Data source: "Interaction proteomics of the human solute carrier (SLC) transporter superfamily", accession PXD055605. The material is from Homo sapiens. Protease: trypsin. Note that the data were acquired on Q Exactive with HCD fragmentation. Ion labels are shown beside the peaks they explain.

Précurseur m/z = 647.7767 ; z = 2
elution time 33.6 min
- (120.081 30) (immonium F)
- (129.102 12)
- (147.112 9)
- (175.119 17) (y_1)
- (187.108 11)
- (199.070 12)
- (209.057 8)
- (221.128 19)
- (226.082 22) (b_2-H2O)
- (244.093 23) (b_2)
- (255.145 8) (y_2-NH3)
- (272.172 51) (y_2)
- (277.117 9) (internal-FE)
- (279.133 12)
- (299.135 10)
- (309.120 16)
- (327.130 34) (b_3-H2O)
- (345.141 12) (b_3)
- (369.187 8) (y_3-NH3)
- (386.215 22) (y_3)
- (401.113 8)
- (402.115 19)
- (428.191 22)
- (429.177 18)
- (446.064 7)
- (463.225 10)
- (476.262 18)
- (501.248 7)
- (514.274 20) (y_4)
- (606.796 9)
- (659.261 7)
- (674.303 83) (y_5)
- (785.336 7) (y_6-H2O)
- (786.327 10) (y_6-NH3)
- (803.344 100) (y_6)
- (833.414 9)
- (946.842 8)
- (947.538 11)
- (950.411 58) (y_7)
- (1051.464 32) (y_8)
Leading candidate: ENTFEC(cam)QNPR
Match confidence: 99%
PTMs: carbamidomethylation on C6 | Formula: C52H79N17O20S | Mass error: -1.5 ppm | Matched intensity: 68% | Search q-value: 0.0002 | Source protein: Lymphocyte antigen 6K (LY6K, Q17RY6) | Residues: 49-58 | Measured neutral mass: 1293.539 Da | Stretches of unproven order: E1-N2